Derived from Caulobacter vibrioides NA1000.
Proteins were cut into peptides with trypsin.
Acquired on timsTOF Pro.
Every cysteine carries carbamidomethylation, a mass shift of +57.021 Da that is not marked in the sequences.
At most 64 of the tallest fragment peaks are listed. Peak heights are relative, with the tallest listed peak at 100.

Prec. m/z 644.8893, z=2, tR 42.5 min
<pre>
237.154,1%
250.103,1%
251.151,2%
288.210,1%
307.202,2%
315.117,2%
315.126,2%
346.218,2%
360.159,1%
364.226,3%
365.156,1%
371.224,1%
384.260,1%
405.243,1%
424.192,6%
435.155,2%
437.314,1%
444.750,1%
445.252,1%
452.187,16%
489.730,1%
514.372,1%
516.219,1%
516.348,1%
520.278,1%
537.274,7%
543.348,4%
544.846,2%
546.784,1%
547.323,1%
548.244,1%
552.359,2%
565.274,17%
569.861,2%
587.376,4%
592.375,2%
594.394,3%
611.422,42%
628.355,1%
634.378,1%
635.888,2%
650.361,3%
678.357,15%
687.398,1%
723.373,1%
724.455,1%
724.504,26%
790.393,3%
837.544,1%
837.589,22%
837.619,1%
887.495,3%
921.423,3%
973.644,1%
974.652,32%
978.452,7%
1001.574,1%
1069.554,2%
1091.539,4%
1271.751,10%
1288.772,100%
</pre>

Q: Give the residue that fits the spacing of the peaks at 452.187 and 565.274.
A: Spacing 113.087 -> leucine or isoleucine (L/I), residue mass 113.084.

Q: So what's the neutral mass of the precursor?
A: Using (m/z − 1.00728) × 2, the mass is 1287.764 Da.

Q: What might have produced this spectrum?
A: DAQHLIPLLLR [high]

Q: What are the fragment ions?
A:
* 251.151 = HL internal
* 315.126 = b3
* 384.260 = y3-17
* 424.192 = a4
* 435.155 = b4-17
* 437.314 = LIPL internal
* 444.750 = b8(2+)
* 445.252 = b8(2+)+i
* 452.187 = b4
* 514.372 = y4
* 537.274 = a5
* 543.348 = y9-17(2+)
* 548.244 = b5-17
* 565.274 = b5
* 587.376 = y10(2+)
* 594.394 = y5-17
* 611.422 = y5
* 635.888 = parent-18(2+)
* 650.361 = a6
* 678.357 = b6
* 724.504 = y6
* 837.589 = y7
* 974.652 = y8
* 1001.574 = b9
* 1288.772 = parent

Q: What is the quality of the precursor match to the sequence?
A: Theory gives m/z 644.8904; the error is then -1.8 ppm.

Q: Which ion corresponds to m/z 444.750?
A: The peak at m/z 444.750 belongs to b8(2+), i.e. the first 8 residues (DAQHLIPL), charge 2+.